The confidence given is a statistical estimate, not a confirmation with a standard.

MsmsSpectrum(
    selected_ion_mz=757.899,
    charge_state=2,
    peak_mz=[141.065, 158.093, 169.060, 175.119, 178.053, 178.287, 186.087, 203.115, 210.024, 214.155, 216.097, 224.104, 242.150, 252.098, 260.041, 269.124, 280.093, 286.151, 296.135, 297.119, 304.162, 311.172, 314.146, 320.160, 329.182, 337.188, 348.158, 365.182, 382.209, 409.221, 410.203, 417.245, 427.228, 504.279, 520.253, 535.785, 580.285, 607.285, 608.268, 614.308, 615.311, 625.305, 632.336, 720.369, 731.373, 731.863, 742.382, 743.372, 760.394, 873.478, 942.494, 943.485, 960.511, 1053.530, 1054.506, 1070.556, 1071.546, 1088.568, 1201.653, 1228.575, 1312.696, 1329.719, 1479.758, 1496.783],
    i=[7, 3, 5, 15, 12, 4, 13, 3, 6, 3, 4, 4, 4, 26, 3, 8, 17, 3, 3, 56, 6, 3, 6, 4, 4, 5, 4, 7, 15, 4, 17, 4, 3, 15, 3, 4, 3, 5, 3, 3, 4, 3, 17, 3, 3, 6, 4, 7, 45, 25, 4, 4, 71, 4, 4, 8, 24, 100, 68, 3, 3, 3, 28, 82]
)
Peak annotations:
* 158.09 = a1
* 175.12 = y1
* 186.09 = b1
* 214.16 = internal QI-CO
* 216.10 = internal QS
* 242.15 = internal QI
* 286.15 = a2
* 296.14 = b2-H2O
* 297.12 = b2-NH3
* 304.16 = y2
* 311.17 = internal IQS-H2O
* 314.15 = b2
* 329.18 = internal IQS
* 409.22 = b3-H2O
* 410.20 = b3-NH3
* 417.25 = y3
* 427.23 = b3
* 504.28 = y4
* 535.79 = y9-H2O 2+
* 615.31 = y5-NH3
* 632.34 = y5
* 742.38 = y6-H2O
* 743.37 = y6-NH3
* 760.39 = y6
* 873.48 = y7
* 942.49 = y8-H2O
* 943.49 = y8-NH3
* 960.51 = y8
* 1070.56 = y9-H2O
* 1071.55 = y9-NH3
* 1088.57 = y9
* 1201.65 = y10
* 1312.70 = y11-NH3
* 1329.72 = y11
Possible peptides:
1. [Carbamidomethyl]-QQIQSIQQSIER - 70%
2. none of these - 30%
Observed mass: 1513.783 Da

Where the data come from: The material is from Mus musculus. The sample: strain: EGFP-SSC cell line; material: spermatogonial stem cell lysate; treatment: H3S10ph peptide bait; time: 48 h differentiation co-culture; extract: biotin-streptavidin peptide pull-down, on-bead digest. Digestion was done with trypsin. The instrument was Orbitrap Fusion Lumos. Fragment m/z values are singly charged equivalents where a charge could be assigned, and as recorded otherwise.